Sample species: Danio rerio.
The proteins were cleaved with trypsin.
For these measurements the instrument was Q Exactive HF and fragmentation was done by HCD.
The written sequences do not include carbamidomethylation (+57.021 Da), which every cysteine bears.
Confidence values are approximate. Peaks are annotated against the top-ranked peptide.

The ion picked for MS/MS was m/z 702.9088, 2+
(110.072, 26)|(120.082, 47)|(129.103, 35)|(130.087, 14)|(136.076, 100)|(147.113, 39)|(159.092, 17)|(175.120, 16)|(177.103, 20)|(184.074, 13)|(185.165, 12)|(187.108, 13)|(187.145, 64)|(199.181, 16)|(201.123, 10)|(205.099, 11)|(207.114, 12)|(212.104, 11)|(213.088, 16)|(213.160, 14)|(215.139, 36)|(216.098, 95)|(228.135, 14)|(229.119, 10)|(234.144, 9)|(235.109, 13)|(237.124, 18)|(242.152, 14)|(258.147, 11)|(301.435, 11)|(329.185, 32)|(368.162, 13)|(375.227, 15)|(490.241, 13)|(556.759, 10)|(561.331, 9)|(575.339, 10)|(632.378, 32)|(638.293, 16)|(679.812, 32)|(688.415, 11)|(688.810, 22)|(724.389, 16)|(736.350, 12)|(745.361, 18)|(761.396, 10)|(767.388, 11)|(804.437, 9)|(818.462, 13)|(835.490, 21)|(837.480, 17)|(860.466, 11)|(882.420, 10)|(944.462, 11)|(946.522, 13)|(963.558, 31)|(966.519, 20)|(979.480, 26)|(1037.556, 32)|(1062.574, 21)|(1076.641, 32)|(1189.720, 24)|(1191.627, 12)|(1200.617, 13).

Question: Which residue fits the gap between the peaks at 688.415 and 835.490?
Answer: The interval measures 147.075 and matches phenylalanine (F), residue mass 147.068.

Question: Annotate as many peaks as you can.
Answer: 147.113 y_1 +K, 375.227 y_3 +VE, 575.339 y_5 +SI, 688.415 y_6 +L, 835.490 y_7 +F, 963.558 y_8 +Q, 1076.641 y_9 +L, 1189.720 y_10 +I, 216.098 b_2 +SQ, 329.185 b_3 +I, 129.103 y_1-H2O, 130.087 y_1-NH3, 258.147 y_2-H2O, 818.462 y_7-NH3, 946.522 y_8-NH3, 120.082 imm F

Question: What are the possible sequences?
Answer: SQILQFLSIVEK - confident, 99%

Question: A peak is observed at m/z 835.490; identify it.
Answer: That's y_7 at m/z 835.490, in other words the last 7 residues (FLSIVEK), charge 1+.

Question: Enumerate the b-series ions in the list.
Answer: b2 and b3.